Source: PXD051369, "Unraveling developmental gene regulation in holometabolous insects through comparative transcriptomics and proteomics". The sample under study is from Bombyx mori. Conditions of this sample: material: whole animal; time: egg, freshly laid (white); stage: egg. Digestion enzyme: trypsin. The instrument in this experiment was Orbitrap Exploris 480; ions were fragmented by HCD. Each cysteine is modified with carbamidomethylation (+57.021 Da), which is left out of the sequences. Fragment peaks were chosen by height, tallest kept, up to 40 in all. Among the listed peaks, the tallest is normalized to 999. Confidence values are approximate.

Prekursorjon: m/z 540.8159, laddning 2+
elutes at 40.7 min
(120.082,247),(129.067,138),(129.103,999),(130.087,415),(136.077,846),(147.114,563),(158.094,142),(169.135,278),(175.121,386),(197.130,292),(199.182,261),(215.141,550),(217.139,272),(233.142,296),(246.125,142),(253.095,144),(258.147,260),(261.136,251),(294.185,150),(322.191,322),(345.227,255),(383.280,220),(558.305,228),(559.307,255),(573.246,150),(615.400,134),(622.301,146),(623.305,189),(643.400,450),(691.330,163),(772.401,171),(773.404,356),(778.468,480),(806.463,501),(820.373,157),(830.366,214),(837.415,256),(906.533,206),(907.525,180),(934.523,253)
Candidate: IIRPYYQK
Estimated confidence: confident
Formula: C52H81N13O12
Monoisotopic mass: 1079.6128 Da
Share of listed intensity explained: 47%
Backbone bonds with an ion: 4 of 7
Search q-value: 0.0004
Matched peaks:
- y1, 147.114
- b3, 383.280
- b5, 643.400
- b6, 806.463
- b7, 934.523
- y1-H2O, 129.103
- y1-NH3, 130.087
- y2-NH3, 258.147
- a2, 199.182
- a5, 615.400
- a6, 778.468
- a7, 906.533
- immonium Y, 136.077